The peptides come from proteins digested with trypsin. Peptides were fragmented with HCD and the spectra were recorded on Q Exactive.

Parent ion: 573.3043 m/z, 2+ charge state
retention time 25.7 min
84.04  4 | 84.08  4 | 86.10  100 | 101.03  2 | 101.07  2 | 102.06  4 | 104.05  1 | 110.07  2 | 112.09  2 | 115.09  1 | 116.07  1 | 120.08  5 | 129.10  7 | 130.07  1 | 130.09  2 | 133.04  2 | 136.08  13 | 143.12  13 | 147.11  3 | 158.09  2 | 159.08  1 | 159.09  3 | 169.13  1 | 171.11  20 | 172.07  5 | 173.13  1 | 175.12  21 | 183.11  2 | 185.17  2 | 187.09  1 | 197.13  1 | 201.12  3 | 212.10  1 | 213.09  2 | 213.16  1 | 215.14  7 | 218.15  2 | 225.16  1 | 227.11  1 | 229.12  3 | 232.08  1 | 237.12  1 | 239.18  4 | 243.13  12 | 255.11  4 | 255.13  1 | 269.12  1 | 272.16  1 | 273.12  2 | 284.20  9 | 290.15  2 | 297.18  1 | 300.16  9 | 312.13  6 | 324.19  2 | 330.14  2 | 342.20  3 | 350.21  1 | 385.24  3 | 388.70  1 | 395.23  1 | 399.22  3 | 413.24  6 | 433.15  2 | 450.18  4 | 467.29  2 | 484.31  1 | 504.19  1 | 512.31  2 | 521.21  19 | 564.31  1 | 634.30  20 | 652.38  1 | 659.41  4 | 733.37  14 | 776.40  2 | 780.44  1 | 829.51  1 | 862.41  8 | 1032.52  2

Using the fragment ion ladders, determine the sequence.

The precursor m/z of 573.3043 at charge 2+ translates to a neutral mass of 1144.594 Da.

y series read C-terminus first; origin at water plus a proton (19.018):
y1 175.12: +156.10 = R
y2 290.15: +115.03 = D
y3 450.18: +160.03 = C(+57.02)
y4 521.21: +71.03 = A
y5 634.30: +113.09 = L/I
y6 733.37: +99.07 = V
y7 862.41: +129.04 = E
y9 1032.52: +170.11 = a gap (could be A + V, or G + L/I, in either order)
Going from the last y ion to the whole peptide (MH+): 113.08 = L/I

b series (read from the N-terminus; start 1.007, a proton):
b2 171.11: +170.10 = a gap (could be A + V, or G + L/I, in either order)
b3 284.20: +113.09 = L/I
b4 413.24: +129.04 = E
b5 512.31: +99.07 = V

Between the cleavages of b 171.11 and y 1032.52, by the precursor mass: 57.02 = G

The peptide comes out as LGLEVIAC(cam)DR, calculated mass 1144.591 Da. The steps do not tell L from I, so the letters chosen there are not shown by the ladders.

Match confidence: secure, 99%
Ion assignments: 84.04 immonium E-H2O; 86.10 immonium L/I; 102.06 immonium E; 112.09 immonium R-NH3; 133.04 immonium C(cam); 143.12 a2; 158.09 y1-NH3; 171.11 b2; 175.12 y1; 185.17 VI-CO internal; 201.12 EV-CO internal; 213.16 VI internal; 215.14 LE-CO internal; 229.12 EV internal; 232.08 AC(cam) internal; 243.13 LE internal; 273.12 y2-NH3; 284.20 b3; 290.15 y2; 300.16 GLE internal; 324.19 LEV-H2O internal; 342.20 LEV internal; 385.24 a4; 395.23 b4-H2O; 399.22 GLEV internal; 413.24 b4; 433.15 y3-NH3; 450.18 y3; 484.31 a5; 504.19 y4-NH3; 512.31 b5; 521.21 y4; 634.30 y5; 733.37 y6; 862.41 y7; 1032.52 y9